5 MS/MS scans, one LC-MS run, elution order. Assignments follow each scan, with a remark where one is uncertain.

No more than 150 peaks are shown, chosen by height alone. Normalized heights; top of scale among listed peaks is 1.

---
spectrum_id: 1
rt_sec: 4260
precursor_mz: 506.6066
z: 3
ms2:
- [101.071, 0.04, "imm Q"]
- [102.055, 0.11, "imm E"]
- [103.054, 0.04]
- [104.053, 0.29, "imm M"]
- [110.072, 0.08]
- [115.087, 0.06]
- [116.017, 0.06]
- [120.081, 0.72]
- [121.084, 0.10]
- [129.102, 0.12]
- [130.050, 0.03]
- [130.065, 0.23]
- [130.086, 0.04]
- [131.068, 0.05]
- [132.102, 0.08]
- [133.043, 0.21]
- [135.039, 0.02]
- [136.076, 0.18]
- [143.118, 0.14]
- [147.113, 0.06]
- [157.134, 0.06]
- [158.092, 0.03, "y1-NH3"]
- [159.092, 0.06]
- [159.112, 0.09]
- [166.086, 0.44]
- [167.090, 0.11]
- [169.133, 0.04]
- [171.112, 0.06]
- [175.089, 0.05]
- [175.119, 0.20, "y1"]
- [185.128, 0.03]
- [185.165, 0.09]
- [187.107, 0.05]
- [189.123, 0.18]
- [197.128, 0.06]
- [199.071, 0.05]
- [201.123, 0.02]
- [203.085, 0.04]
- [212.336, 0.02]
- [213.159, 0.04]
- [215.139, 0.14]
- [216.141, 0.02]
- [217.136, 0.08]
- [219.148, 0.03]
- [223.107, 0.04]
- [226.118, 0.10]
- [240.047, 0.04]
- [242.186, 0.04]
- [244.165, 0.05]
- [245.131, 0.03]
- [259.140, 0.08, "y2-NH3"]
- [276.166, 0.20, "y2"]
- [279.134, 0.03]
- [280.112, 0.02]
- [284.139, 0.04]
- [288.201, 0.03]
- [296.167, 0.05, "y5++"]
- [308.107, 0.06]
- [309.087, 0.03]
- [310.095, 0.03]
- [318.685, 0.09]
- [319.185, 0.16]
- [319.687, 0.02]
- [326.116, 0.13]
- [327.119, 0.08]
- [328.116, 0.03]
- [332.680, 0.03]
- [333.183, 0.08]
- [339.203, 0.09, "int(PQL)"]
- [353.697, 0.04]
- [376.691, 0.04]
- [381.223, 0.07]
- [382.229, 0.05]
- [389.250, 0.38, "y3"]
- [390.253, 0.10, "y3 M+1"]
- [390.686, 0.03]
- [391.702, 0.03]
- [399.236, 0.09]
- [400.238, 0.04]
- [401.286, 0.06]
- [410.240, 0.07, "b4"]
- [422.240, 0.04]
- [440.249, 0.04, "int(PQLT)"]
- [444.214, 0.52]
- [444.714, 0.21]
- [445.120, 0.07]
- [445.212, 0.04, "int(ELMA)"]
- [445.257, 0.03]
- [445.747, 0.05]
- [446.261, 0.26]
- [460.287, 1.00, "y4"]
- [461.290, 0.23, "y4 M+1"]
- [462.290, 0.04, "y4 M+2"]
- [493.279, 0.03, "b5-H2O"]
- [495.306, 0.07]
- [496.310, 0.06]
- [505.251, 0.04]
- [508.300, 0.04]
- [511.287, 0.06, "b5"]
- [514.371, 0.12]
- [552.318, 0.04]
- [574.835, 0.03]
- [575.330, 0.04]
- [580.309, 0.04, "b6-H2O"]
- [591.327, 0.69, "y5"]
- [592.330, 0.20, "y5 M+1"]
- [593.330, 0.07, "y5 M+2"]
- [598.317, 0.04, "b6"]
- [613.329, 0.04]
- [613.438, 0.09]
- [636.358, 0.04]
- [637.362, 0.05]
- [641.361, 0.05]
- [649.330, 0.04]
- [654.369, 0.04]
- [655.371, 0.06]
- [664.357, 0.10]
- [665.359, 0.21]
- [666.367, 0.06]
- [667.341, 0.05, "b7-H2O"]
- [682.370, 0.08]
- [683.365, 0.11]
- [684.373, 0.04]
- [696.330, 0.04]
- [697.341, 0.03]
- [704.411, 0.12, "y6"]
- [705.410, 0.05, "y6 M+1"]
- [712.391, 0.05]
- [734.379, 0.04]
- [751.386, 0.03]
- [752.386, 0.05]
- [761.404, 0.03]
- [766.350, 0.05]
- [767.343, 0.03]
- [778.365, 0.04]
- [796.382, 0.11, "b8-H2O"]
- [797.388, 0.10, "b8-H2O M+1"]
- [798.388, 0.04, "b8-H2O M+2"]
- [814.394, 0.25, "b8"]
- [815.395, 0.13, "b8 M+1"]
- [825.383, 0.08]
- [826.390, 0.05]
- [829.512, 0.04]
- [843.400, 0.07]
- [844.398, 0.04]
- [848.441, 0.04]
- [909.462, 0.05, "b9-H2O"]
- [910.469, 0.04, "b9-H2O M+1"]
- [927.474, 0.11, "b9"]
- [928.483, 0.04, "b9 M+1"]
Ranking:
1) APQLTSSELMAITR | firm
Matched intensity: 37%
Cleavages seen: 9 of 13

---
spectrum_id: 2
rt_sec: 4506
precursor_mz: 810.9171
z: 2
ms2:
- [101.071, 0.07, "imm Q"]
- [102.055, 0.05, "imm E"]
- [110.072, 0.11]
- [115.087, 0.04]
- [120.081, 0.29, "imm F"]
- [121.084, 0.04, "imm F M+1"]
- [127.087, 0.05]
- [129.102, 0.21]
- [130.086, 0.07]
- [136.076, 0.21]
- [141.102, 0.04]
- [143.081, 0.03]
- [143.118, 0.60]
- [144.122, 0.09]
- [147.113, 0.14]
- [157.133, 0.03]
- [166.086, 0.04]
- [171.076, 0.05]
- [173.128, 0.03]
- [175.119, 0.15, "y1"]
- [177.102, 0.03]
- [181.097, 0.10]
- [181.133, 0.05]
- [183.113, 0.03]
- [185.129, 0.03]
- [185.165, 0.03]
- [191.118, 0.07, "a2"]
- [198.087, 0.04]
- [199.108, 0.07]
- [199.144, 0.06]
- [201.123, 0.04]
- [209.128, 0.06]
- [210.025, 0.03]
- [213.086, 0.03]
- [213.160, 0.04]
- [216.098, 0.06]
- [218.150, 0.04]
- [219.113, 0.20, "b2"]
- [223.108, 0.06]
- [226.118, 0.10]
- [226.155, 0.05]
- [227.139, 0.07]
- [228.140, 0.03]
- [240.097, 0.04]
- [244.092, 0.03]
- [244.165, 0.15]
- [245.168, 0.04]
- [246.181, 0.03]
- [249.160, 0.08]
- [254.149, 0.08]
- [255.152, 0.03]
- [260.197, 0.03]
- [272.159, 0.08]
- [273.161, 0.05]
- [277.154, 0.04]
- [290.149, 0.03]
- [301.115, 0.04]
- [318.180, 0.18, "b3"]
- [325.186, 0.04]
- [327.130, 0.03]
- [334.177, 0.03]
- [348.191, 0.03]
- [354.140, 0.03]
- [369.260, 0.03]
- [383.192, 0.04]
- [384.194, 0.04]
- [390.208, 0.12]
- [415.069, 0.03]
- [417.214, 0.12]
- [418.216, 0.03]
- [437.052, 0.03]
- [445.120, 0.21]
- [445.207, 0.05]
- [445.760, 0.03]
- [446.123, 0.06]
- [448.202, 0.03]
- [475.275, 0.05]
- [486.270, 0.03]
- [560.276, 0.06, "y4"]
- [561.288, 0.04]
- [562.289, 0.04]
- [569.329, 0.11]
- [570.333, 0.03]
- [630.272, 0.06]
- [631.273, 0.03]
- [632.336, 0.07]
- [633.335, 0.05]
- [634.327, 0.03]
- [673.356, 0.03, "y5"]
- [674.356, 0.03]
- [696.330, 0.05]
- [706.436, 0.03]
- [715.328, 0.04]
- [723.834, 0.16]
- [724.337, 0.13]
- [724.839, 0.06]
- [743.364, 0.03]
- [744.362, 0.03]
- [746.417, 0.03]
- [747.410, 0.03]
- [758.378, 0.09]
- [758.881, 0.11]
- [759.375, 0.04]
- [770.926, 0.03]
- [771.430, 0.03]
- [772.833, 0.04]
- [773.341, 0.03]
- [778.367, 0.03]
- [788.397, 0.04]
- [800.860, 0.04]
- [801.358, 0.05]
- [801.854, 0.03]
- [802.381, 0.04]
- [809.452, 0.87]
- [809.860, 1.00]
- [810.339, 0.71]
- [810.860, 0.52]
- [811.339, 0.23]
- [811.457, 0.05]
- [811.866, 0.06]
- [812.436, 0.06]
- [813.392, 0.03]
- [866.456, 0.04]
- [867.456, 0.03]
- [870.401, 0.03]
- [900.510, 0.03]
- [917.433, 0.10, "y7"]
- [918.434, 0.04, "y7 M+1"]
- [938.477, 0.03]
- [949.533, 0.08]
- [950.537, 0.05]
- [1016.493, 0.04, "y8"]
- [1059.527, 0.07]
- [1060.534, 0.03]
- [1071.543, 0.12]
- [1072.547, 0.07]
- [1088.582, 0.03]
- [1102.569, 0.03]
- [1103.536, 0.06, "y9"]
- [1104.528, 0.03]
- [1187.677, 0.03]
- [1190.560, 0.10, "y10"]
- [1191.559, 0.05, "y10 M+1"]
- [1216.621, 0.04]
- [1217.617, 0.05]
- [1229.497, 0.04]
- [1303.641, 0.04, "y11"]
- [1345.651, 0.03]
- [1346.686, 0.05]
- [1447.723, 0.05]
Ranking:
1) AFVLSSVDELEQQR | firm
Matched intensity: 13%
Cleavages seen: 9 of 13

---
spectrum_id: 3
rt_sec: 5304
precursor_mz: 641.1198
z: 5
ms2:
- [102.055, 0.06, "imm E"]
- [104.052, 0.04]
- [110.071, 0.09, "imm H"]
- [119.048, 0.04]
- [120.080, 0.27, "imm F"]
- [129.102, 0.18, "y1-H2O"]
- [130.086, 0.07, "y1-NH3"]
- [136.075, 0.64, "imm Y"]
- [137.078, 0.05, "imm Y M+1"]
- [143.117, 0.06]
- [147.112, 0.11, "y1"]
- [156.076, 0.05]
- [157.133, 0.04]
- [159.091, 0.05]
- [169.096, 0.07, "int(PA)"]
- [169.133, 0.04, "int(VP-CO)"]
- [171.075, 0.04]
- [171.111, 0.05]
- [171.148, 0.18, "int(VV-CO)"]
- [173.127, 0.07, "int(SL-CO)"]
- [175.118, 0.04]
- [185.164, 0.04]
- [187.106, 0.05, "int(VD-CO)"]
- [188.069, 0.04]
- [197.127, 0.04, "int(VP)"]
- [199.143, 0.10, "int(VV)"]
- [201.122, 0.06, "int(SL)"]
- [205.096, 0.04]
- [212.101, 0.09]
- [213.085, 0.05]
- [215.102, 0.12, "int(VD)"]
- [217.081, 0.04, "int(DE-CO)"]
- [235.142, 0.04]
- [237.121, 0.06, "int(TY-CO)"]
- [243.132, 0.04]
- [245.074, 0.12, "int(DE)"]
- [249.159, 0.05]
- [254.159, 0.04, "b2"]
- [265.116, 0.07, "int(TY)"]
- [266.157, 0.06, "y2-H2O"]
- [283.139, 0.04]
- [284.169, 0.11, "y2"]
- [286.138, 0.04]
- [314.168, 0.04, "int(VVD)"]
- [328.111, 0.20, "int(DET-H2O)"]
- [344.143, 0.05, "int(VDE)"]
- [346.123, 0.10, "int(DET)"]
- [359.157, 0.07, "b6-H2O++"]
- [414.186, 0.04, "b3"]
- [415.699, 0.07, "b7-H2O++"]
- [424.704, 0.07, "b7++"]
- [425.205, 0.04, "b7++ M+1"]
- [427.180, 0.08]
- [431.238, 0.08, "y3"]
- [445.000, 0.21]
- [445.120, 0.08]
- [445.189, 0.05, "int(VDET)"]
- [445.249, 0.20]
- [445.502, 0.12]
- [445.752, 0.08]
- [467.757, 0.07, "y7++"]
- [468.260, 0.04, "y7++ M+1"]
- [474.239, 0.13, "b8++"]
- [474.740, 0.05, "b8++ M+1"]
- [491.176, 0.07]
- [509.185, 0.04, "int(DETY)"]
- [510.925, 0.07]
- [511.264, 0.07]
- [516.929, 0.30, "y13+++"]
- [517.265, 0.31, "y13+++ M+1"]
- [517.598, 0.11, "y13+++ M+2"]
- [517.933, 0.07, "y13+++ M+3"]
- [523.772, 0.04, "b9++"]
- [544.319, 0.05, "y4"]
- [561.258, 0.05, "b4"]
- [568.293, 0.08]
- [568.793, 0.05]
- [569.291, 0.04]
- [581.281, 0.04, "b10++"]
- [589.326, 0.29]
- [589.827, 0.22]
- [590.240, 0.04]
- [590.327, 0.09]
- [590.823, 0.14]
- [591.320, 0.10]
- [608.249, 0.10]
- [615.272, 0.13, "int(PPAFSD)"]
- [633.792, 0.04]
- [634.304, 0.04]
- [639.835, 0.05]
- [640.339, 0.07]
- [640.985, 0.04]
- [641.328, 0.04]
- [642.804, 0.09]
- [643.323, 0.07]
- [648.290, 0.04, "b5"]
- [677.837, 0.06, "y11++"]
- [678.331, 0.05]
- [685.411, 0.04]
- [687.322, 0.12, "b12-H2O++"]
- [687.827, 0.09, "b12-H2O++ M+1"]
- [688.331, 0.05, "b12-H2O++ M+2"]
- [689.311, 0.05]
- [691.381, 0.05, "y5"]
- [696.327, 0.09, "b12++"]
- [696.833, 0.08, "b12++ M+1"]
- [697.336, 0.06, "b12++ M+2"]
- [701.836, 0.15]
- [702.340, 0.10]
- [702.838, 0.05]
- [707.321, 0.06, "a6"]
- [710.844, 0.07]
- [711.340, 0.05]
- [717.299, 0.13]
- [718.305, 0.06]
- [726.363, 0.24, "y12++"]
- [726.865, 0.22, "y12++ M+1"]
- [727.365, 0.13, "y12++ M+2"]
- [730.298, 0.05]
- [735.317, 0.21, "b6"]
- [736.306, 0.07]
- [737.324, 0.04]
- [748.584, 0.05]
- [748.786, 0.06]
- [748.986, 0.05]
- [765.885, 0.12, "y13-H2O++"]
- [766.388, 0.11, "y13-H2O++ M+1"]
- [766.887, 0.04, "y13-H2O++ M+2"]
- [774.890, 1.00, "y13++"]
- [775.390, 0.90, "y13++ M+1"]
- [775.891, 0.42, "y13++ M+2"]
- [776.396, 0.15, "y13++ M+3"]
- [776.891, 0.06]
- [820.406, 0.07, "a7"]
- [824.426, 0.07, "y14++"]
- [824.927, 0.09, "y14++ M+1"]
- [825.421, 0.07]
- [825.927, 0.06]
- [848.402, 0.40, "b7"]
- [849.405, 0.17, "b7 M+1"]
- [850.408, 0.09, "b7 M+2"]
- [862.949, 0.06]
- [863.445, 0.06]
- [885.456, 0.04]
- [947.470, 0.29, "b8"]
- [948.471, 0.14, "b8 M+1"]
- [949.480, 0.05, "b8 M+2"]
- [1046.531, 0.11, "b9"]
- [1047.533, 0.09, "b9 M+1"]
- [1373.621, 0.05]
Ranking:
1) RPC(+57.02)FSSLVVDETYVPPAFSDDKFIFHK | firm
Matched intensity: 69%
Cleavages seen: 20 of 26

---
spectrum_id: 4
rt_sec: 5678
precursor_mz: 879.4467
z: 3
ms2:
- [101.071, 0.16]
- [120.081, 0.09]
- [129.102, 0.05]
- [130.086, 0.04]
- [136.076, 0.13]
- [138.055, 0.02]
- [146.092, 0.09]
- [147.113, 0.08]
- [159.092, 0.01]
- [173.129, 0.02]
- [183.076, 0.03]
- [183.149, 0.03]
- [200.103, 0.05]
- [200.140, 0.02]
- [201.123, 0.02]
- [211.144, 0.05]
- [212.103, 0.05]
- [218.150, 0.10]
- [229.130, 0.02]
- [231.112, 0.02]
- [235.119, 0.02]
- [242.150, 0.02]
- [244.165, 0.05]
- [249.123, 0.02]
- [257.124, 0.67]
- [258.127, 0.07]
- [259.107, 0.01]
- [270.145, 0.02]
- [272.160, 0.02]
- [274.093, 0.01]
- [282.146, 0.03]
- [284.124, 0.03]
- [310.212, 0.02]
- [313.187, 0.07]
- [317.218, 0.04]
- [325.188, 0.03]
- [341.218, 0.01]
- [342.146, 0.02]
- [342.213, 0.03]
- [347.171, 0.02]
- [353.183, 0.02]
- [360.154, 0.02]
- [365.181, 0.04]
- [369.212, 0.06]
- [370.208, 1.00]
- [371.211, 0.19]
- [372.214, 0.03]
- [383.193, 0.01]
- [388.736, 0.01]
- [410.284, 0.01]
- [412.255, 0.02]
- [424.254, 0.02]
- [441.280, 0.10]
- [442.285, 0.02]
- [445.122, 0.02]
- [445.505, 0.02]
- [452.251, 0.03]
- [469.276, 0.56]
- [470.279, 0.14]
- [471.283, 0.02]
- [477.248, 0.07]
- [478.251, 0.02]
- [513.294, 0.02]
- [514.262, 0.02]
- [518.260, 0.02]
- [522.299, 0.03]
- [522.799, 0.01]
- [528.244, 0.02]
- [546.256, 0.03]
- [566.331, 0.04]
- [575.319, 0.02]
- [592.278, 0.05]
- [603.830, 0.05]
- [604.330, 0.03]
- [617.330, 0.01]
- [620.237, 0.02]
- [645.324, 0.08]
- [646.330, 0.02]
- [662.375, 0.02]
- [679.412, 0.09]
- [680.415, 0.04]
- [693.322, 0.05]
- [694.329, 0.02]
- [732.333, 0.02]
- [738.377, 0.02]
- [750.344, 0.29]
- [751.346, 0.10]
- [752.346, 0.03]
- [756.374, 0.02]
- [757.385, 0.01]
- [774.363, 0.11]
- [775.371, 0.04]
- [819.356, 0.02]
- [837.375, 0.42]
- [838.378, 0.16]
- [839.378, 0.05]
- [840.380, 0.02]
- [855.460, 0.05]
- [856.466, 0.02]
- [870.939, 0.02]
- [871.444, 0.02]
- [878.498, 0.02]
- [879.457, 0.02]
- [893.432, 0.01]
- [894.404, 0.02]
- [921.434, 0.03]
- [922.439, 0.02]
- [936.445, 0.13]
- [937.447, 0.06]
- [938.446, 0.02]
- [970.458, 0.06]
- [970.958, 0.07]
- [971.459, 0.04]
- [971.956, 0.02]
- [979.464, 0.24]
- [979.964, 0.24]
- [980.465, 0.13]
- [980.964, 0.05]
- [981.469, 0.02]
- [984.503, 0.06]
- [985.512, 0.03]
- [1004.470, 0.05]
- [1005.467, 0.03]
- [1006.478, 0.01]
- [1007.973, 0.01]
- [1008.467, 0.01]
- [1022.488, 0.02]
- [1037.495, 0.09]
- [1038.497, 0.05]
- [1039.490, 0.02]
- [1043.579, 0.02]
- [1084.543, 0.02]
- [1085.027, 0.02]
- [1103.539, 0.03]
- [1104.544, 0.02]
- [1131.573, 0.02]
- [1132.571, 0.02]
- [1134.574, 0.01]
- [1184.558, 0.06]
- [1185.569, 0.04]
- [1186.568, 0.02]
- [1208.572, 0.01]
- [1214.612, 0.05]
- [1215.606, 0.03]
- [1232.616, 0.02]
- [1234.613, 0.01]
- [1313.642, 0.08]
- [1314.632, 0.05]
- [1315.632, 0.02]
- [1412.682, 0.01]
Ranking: unknown

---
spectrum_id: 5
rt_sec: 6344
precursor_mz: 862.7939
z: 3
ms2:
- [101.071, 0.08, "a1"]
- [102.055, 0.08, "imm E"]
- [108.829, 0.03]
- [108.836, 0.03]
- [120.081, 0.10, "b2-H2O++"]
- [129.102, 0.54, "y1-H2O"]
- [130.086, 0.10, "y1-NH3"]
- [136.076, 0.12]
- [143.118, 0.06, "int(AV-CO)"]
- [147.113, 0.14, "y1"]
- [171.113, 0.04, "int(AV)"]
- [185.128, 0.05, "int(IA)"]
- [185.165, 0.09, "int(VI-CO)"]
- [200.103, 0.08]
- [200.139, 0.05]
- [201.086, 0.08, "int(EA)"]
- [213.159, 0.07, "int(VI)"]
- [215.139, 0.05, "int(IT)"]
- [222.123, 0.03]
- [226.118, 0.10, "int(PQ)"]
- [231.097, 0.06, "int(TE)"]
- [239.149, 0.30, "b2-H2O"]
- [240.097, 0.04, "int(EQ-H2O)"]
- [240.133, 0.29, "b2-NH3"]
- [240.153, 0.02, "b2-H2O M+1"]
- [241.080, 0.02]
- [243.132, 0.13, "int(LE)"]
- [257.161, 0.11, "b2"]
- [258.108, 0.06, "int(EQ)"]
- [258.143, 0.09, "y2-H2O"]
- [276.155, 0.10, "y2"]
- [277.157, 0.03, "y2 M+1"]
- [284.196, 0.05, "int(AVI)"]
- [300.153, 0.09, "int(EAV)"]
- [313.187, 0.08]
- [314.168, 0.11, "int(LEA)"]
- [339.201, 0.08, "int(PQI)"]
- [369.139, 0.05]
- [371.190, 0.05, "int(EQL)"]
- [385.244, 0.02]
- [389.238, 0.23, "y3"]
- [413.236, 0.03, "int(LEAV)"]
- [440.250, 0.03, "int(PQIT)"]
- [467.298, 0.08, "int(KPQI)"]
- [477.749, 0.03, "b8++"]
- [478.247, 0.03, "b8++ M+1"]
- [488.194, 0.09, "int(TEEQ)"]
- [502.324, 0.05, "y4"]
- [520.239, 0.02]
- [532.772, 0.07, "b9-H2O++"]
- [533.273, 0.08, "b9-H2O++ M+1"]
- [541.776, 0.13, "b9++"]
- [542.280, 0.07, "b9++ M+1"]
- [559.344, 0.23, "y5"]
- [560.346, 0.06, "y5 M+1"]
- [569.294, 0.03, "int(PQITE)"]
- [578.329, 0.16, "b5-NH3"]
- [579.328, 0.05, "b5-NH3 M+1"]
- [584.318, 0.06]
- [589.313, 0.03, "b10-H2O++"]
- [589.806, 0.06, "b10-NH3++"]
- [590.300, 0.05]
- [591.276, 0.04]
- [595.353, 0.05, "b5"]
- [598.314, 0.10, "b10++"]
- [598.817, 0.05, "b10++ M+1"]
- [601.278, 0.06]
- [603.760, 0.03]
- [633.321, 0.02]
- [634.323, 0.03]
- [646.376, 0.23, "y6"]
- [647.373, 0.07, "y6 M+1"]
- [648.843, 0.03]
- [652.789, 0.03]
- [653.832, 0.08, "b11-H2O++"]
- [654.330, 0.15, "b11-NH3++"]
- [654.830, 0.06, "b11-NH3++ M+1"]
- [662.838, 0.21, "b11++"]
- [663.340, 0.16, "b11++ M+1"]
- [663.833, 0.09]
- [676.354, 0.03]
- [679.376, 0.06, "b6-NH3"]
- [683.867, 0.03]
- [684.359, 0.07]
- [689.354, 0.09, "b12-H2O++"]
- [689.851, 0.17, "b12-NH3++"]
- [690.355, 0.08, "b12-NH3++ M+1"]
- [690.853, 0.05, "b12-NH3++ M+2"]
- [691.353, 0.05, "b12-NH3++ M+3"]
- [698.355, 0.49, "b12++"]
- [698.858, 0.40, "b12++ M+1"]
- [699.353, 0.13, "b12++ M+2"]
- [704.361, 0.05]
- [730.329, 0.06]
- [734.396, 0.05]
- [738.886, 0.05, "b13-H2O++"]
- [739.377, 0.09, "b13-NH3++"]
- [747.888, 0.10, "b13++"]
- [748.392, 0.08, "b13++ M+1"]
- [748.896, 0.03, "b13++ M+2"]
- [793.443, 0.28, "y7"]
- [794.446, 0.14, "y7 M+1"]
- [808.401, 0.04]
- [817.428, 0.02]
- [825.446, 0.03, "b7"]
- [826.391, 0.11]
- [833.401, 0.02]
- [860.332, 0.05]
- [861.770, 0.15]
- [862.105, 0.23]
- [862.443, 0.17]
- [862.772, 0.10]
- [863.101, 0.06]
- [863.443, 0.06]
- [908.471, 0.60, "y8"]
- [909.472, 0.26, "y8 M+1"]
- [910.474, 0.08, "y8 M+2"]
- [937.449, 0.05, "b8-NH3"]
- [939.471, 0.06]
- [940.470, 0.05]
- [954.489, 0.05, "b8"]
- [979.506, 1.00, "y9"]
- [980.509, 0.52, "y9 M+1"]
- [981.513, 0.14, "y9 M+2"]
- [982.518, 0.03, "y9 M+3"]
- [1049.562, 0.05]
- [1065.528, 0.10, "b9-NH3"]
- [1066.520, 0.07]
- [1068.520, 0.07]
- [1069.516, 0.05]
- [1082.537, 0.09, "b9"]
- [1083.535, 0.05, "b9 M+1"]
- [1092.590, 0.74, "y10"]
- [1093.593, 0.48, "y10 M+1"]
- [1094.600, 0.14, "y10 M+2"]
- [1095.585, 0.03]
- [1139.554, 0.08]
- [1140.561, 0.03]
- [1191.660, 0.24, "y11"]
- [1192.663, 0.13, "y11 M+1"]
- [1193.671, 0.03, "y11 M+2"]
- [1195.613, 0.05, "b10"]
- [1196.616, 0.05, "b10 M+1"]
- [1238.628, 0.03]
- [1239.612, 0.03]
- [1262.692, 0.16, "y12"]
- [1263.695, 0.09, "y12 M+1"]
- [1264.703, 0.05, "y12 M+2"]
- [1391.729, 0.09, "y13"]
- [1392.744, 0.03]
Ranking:
1) QKPQITEEQLEAVIADFSGLLEK | firm
Matched intensity: 83%
Cleavages seen: 18 of 22

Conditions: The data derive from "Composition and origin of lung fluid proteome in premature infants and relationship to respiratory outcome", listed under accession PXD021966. The sample under study is from Homo sapiens. Experimental condition: material: blood plasma; clinical group: intubated premature infant with lung injury. The protease here was trypsin. The instrument in this experiment was Q Exactive; ions were fragmented by HCD.